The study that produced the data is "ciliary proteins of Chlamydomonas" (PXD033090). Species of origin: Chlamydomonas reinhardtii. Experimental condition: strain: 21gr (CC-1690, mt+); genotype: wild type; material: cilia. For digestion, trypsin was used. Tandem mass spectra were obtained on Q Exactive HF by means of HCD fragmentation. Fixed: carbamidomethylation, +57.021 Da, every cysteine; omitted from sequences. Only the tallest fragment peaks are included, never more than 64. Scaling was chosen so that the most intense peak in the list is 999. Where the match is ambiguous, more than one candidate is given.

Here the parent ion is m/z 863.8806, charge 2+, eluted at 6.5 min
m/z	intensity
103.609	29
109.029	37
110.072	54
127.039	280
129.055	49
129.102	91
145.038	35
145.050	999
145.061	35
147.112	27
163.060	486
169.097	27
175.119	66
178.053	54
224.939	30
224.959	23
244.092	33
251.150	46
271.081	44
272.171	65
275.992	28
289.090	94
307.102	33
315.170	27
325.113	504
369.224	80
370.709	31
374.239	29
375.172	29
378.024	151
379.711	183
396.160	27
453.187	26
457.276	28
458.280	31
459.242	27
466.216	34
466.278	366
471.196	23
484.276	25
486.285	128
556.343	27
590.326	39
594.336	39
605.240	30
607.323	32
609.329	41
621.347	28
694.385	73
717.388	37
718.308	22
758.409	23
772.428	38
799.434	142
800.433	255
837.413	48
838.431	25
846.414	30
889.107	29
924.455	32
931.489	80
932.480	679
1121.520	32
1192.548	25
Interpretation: AGGGGGGGANM(+15.99)SGGEGAPPPR
Confidence: 0.90
Theoretical neutral mass: 1725.7489 Da
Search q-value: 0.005
Source protein: Nephrocystin 3-like N-terminal domain-containing protein (CHLRE_01g039500v5, A0A2K3E799)
Protein positions: 823-843
Organism: Chlamydomonas reinhardtii
Measured neutral mass: 1725.747 Da
Order not fixed by the main ion series: A1-G8, A9-M11, G13-E15, G16-A17
Peak labels: 175.119 -> y1, 272.171 -> y2, 369.224 -> y3, 466.278 -> y4, 594.336 -> y6, 837.413 -> y9, 924.455 -> y10, 471.196 -> b8, 396.160 -> b7-H2O, 453.187 -> b8-H2O